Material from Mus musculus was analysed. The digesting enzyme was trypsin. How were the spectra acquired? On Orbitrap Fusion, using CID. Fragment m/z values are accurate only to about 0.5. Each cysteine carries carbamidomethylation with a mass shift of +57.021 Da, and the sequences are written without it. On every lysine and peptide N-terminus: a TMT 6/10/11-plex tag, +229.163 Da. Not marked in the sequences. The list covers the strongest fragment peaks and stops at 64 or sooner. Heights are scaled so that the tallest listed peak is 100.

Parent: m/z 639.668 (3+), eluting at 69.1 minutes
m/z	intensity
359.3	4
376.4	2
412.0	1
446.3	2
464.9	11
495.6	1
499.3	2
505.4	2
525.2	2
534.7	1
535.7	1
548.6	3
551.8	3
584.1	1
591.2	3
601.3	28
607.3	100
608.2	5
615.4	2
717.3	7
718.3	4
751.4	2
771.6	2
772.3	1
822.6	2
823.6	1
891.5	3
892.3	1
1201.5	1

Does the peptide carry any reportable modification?
Yes (phosphorylation on S7).

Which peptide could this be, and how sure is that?
HSAILAS(ph)PNPDEK
P(correct): 0.99

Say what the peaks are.
y4 = 717.3, y6^2 = 464.9, y7^2 = 548.6, b3 = 525.2, b5 = 751.4, y9-H3PO4^2 = 591.2, b7-H3PO4 = 891.5, b9-H3PO4^2 = 551.8, precursor-H3PO4^3 = 607.3, b7-H3PO4 isotope = 892.3